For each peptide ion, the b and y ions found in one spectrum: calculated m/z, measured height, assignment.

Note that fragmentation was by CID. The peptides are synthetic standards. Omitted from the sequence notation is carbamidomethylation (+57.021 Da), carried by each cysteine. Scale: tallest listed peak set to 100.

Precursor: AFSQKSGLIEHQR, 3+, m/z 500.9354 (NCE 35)
152.092, 1 <y2^2>;
175.119, 2 <y1>;
219.113, 9 <b2>;
220.622, 6 <y3^2>;
285.143, 2 <y4^2>;
303.178, 8 <y2>;
306.145, 2 <b3>;
325.169, 1 <b6^2>;
341.685, 11 <y5^2>;
398.227, 2 <y6^2>;
410.222, 3 <b8^2>;
426.738, 3 <y7^2>;
434.203, 1 <b4>;
440.236, 19 <y3>;
470.254, 12 <y8^2>;
531.285, 1 <b10^2>;
534.301, 11 <y9^2>;
562.298, 1 <b5>;
569.279, 24 <y4>;
598.331, 7 <y10^2>;
599.814, 3 <b11^2>;
641.847, 100 <y11^2>;
649.330, 1 <b6>;
663.844, 2 <b12^2>;
682.363, 8 <y5>;
706.352, 3 <b7>;
715.381, 8 <y12^2>;
795.447, 1 <y6>;
819.436, 11 <b8>;
852.469, 1 <y7>;
932.520, 2 <b9>;
939.501, 3 <y8>;
1061.563, 2 <b10>;
1067.596, 1 <y9>;
1198.621, 1 <b11>

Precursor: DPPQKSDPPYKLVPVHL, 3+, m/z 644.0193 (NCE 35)
213.087, 1 <b2>;
233.145, 1 <y4^2>;
269.161, 2 <y2>;
283.650, 1 <b5^2>;
310.140, 1 <b3>;
327.166, 1 <b6^2>;
339.221, 1 <y6^2>;
368.229, 1 <y3>;
403.268, 1 <y7^2>;
433.206, 1 <b8^2>;
438.198, 1 <b4>;
465.282, 2 <y4>;
481.733, 1 <b9^2>;
533.326, 1 <y9^2>;
564.350, 2 <y5>;
581.853, 100 <y10^2>;
627.312, 4 <b11^2>;
653.325, 37 <b6>;
677.434, 1 <y6>;
682.882, 1 <y12^2>;
733.388, 2 <b13^2>;
768.352, 31 <b7>;
805.529, 1 <y7>;
810.959, 1 <y14^2>;
831.448, 4 <b15^2>;
859.485, 2 <y15^2>;
865.405, 1 <b8>;
899.978, 2 <b16^2>;
962.458, 1 <b9>;
968.593, 1 <y8>;
1065.646, 1 <y9>;
1125.521, 1 <b10>;
1162.698, 1 <y10>;
1253.616, 1 <b11>;
1277.725, 1 <y11>;
1366.700, 1 <b12>;
1465.769, 1 <b13>

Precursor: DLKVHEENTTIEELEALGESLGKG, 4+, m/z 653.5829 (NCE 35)
198.452, 1 <b5^3>;
204.134, 1 <y2>;
229.118, 1 <b2>;
231.140, 1 <y5^2>;
241.466, 1 <b6^3>;
261.156, 5 <y3>;
284.480, 1 <b7^3>;
297.174, 1 <b5^2>;
324.172, 1 <y7^2>;
356.177, 1 <b9^3>;
357.213, 1 <b3>;
361.695, 1 <b6^2>;
374.240, 4 <y4>;
380.714, 1 <y8^2>;
389.860, 1 <b10^3>;
416.232, 1 <y9^2>;
426.217, 2 <b7^2>;
427.554, 1 <b11^3>;
456.282, 1 <b4>;
461.272, 7 <y5>;
470.568, 1 <b12^3>;
483.238, 1 <b8^2>;
513.583, 4 <b13^3>;
537.295, 2 <y11^2>;
584.286, 2 <b10^2>;
590.314, 7 <y6>;
593.341, 1 <b5>;
594.292, 18 <b15^3>;
617.971, 84 <b16^3>;
640.828, 7 <b11^2>;
647.336, 5 <y7>;
666.338, 1 <y13^2>;
674.672, 25 <b18^3>;
705.349, 4 <b12^2>;
717.687, 13 <b19^3>;
722.383, 2 <b6>;
722.880, 2 <y14^2>;
746.697, 13 <b20^3>;
752.373, 2 <y21^3>;
760.420, 6 <y8>;
769.870, 20 <b13^2>;
773.404, 4 <y15^2>;
784.392, 6 <b21^3>;
795.071, 1 <y22^3>;
803.399, 21 <b22^3>;
823.928, 1 <y16^2>;
826.412, 11 <b14^2>;
831.457, 4 <y9>;
832.766, 2 <y23^3>;
846.097, 6 <b23^3>;
851.426, 1 <b7>;
890.934, 26 <b15^2>;
926.452, 100 <b16^2>;
945.471, 1 <y18^2>;
960.500, 2 <y10>;
965.469, 1 <b8>;
982.994, 7 <b17^2>;
1011.505, 4 <b18^2>;
1066.516, 1 <b9>;
1073.584, 1 <y11>;
1076.026, 1 <b19^2>;
1078.521, 1 <y20^2>;
1119.542, 4 <b20^2>;
1176.084, 1 <b21^2>;
1204.595, 1 <b22^2>;
1280.648, 1 <b11>;
1409.691, 1 <b12>;
1538.733, 1 <b13>

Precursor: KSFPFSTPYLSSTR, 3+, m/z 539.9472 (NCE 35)
175.119, 1 <y1>;
182.103, 1 <y3^2>;
182.105, 1 <b3^2>;
216.134, 1 <b2>;
225.619, 1 <y4^2>;
276.167, 2 <y2>;
282.161, 3 <y5^2>;
304.166, 1 <b5^2>;
347.682, 1 <b6^2>;
363.199, 12 <y3>;
363.203, 12 <b3>;
398.205, 3 <b7^2>;
412.219, 58 <y7^2>;
446.732, 3 <b8^2>;
450.231, 33 <y4>;
460.255, 7 <b4>;
462.743, 6 <y8^2>;
506.259, 3 <y9^2>;
528.263, 100 <b9^2>;
563.315, 13 <y5>;
584.805, 22 <b10^2>;
607.324, 3 <b5>;
628.320, 19 <y11^2>;
628.322, 19 <b11^2>;
671.838, 2 <b12^2>;
694.356, 4 <b6>;
722.361, 1 <b13^2>;
726.378, 4 <y6>;
745.370, 1 <y13^2>;
795.404, 25 <b7>;
823.431, 11 <y7>;
892.456, 1 <b8>;
924.479, 1 <y8>;
1011.511, 1 <y9>;
1055.520, 3 <b9>;
1158.579, 1 <y10>;
1168.604, 1 <b10>

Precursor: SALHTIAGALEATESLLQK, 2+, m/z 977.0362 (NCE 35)
275.171, 1 <y2>;
388.255, 9 <y3>;
409.219, 10 <b4>;
468.269, 3 <b10^2>;
501.340, 10 <y4>;
509.774, 2 <y9^2>;
510.267, 14 <b5>;
566.316, 3 <y10^2>;
568.309, 5 <b12^2>;
588.372, 18 <y5>;
623.351, 32 <b6>;
630.346, 3 <y12^2>;
683.354, 5 <b14^2>;
694.388, 38 <b7>;
717.414, 16 <y6>;
722.406, 3 <y14^2>;
726.870, 3 <b15^2>;
751.410, 12 <b8>;
783.412, 12 <b16^2>;
818.462, 25 <y7>;
822.447, 38 <b9>;
839.954, 7 <b17^2>;
841.460, 72 <y16^2>;
889.499, 45 <y8>;
898.002, 18 <y17^2>;
903.983, 11 <b18^2>;
933.520, 13 <y18^2>;
935.531, 44 <b10>;
1018.542, 37 <y9>;
1064.573, 31 <b11>;
1131.626, 43 <y10>;
1135.611, 19 <b12>;
1202.663, 26 <y11>;
1236.658, 11 <b13>;
1259.684, 98 <y12>;
1330.721, 100 <y13>;
1365.701, 14 <b14>;
1443.805, 35 <y14>;
1452.733, 9 <b15>;
1544.853, 26 <y15>;
1565.817, 4 <b16>;
1678.901, 12 <b17>;
1681.912, 3 <y16>;
1806.960, 4 <b18>

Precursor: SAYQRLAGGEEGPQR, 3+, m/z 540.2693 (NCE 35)
159.076, 2 <b2>;
175.119, 3 <y1>;
200.619, 1 <y3^2>;
229.130, 1 <y4^2>;
293.651, 2 <y5^2>;
303.178, 1 <y2>;
303.653, 1 <b5^2>;
322.140, 3 <b3>;
358.172, 1 <y6^2>;
360.195, 4 <b6^2>;
386.683, 8 <y7^2>;
395.714, 20 <b7^2>;
400.230, 13 <y3>;
415.194, 14 <y8^2>;
424.225, 5 <b8^2>;
450.198, 5 <b4>;
450.712, 5 <y9^2>;
452.735, 6 <b9^2>;
457.252, 29 <y4>;
507.254, 4 <y10^2>;
517.257, 18 <b10^2>;
581.778, 36 <b11^2>;
585.305, 10 <y11^2>;
586.294, 23 <y5>;
606.299, 4 <b5>;
610.289, 17 <b12^2>;
649.334, 24 <y12^2>;
658.815, 1 <b13^2>;
715.337, 5 <y6>;
719.383, 5 <b6>;
722.844, 9 <b14^2>;
730.866, 100 <y13^2>;
766.384, 4 <y14^2>;
772.358, 6 <y7>;
790.421, 13 <b7>;
829.380, 26 <y8>;
847.442, 4 <b8>;
900.417, 3 <y9>;
904.464, 2 <b9>;
1013.501, 1 <y10>;
1033.506, 3 <b10>;
1162.549, 1 <b11>;
1219.570, 1 <b12>

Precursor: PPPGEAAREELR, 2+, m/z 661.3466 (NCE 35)
195.113, 1 <b2>;
288.203, 79 <y2>;
292.166, 1 <b3>;
349.187, 4 <b4>;
387.217, 1 <y6^2>;
417.246, 15 <y3>;
422.735, 4 <y7^2>;
453.227, 1 <b9^2>;
478.230, 9 <b5>;
487.257, 2 <y8^2>;
515.767, 4 <y9^2>;
517.749, 1 <b10^2>;
546.288, 7 <y4>;
549.267, 1 <b6>;
564.294, 60 <y10^2>;
574.291, 5 <b11^2>;
612.820, 97 <y11^2>;
620.304, 5 <b7>;
702.389, 2 <y5>;
773.426, 2 <y6>;
776.405, 4 <b8>;
844.464, 15 <y7>;
905.448, 16 <b9>;
973.506, 1 <y8>;
1030.528, 3 <y9>;
1034.490, 100 <b10>;
1127.580, 16 <y10>;
1147.574, 16 <b11>;
1224.633, 2 <y11>

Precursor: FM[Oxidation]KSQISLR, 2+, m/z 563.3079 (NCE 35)
175.119, 5 <y1>;
244.663, 1 <y4^2>;
288.203, 8 <y2>;
295.111, 22 <b2>;
308.692, 1 <y5^2>;
352.208, 1 <y6^2>;
375.235, 25 <y3>;
376.194, 6 <b6^2>;
416.256, 39 <y7^2>;
419.710, 1 <b7^2>;
423.206, 10 <b3>;
476.252, 2 <b8^2>;
488.319, 16 <y4>;
489.774, 32 <y8^2>;
510.238, 11 <b4>;
616.378, 19 <y5>;
638.297, 4 <b5>;
703.410, 92 <y6>;
751.381, 12 <b6>;
831.505, 100 <y7>;
838.413, 4 <b7>;
951.497, 7 <b8>;
978.540, 3 <y8>

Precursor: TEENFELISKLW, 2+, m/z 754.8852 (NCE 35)
231.098, 2 <b2>;
318.181, 44 <y2>;
360.140, 2 <b3>;
446.276, 16 <y3>;
474.183, 2 <b4>;
518.297, 1 <y8^2>;
533.308, 55 <y4>;
575.319, 1 <y9^2>;
596.298, 36 <b10^2>;
621.251, 9 <b5>;
639.840, 5 <y10^2>;
646.392, 18 <y5>;
652.840, 40 <b11^2>;
704.361, 1 <y11^2>;
759.476, 1 <y6>;
863.378, 13 <b7>;
888.519, 11 <y7>;
976.462, 48 <b8>;
1035.587, 4 <y8>;
1063.494, 21 <b9>;
1149.630, 4 <y9>;
1191.589, 64 <b10>;
1278.673, 7 <y10>;
1304.673, 100 <b11>

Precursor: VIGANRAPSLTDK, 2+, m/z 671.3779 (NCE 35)
213.160, 5 <b2>;
262.140, 18 <y2>;
270.181, 5 <b3>;
306.185, 1 <b6^2>;
330.682, 1 <y6^2>;
341.218, 2 <b4>;
363.187, 26 <y3>;
366.200, 1 <y7^2>;
390.230, 1 <b8^2>;
433.746, 1 <b9^2>;
444.251, 1 <y8^2>;
455.261, 2 <b5>;
476.271, 12 <y4>;
490.288, 1 <b10^2>;
501.272, 4 <y9^2>;
536.791, 8 <y10^2>;
563.304, 5 <y5>;
565.302, 100 <y11^2>;
598.325, 6 <b12^2>;
611.362, 33 <b6>;
621.844, 56 <y12^2>;
660.356, 38 <y6>;
682.399, 33 <b7>;
731.393, 16 <y7>;
779.452, 5 <b8>;
866.484, 16 <b9>;
887.495, 7 <y8>;
979.568, 48 <b10>;
1001.537, 17 <y9>;
1072.575, 3 <y10>;
1080.616, 38 <b11>;
1129.596, 56 <y11>;
1195.643, 64 <b12>;
1242.680, 1 <y12>

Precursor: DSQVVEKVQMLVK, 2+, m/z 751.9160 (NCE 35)
246.181, 10 <y2>;
331.125, 17 <b3>;
359.220, 12 <y6^2>;
359.265, 12 <y3>;
423.267, 7 <y7^2>;
430.193, 35 <b4>;
443.237, 22 <b8^2>;
490.306, 24 <y4>;
507.267, 9 <b9^2>;
529.262, 26 <b5>;
537.323, 17 <y9^2>;
572.787, 31 <b10^2>;
586.857, 29 <y10^2>;
618.364, 31 <y5>;
629.329, 33 <b11^2>;
650.886, 33 <y11^2>;
658.304, 28 <b6>;
694.403, 100 <y12^2>;
717.433, 57 <y6>;
786.399, 9 <b7>;
845.528, 44 <y7>;
885.468, 17 <b8>;
974.570, 81 <y8>;
1013.526, 19 <b9>;
1073.639, 80 <y9>;
1144.567, 19 <b10>;
1172.707, 16 <y10>;
1257.651, 17 <b11>;
1300.766, 4 <y11>;
1356.719, 22 <b12>

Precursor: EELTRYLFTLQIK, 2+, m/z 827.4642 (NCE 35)
259.092, 10 <b2>;
260.197, 10 <y2>;
372.177, 9 <b3>;
375.231, 5 <y6^2>;
388.255, 42 <y3>;
431.773, 4 <y7^2>;
453.240, 31 <b7^2>;
473.224, 3 <b4>;
501.340, 52 <y4>;
513.305, 7 <y8^2>;
577.298, 6 <b9^2>;
591.356, 11 <y9^2>;
602.387, 29 <y5>;
629.325, 12 <b5>;
633.840, 11 <b10^2>;
697.869, 18 <b11^2>;
698.422, 100 <y11^2>;
749.456, 35 <y6>;
754.411, 33 <b12^2>;
792.389, 40 <b6>;
862.540, 11 <y7>;
905.473, 38 <b7>;
1025.603, 15 <y8>;
1052.541, 36 <b8>;
1153.589, 25 <b9>;
1181.704, 3 <y9>;
1266.673, 35 <b10>;
1282.752, 3 <y10>;
1394.731, 39 <b11>;
1395.836, 37 <y11>;
1507.816, 29 <b12>;
1524.878, 4 <y12>